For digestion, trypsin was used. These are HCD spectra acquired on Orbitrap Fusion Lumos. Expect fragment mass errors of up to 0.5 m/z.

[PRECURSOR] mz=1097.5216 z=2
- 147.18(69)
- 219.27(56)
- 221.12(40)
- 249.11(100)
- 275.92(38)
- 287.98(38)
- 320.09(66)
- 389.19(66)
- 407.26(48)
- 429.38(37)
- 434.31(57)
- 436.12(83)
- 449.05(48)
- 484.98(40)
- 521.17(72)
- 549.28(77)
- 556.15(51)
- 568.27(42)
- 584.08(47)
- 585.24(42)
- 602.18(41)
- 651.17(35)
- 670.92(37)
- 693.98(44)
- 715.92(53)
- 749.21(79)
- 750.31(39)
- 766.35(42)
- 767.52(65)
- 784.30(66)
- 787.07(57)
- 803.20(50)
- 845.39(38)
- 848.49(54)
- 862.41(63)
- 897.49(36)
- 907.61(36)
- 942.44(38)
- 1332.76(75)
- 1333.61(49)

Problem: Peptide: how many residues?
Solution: Residues: 20.

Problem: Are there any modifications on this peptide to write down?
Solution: Affirmative: oxidation on M1 and carbamidomethylation on C18.

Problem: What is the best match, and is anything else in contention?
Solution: M(ox)TANSVLEPGNSEVSLIC(cam)EK
Conf.: 99%

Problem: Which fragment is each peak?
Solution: 147.18 y(1), 221.12 a(2), 249.11 b(2), 320.09 b(3), 434.31 b(4), 436.12 y(3), 521.17 b(5), 549.28 y(4), 602.18 b(6)-H2O, 749.21 y(6), 750.31 y(6) M+1, 845.39 b(8)-NH3, 848.49 y(7), 862.41 b(8), 942.44 b(9)-NH3, 1332.76 y(12), 1333.61 y(12) M+1

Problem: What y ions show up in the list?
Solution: y1, y3, y4, y6, y7 and y12.

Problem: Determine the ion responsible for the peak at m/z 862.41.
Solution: That peak, m/z 862.41, is b(8): the first 8 residues (MTANSVLE), charge 1+.

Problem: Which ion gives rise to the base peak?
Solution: The peak at m/z 249.11 belongs to b(2), i.e. the first 2 residues (MT), charge 1+.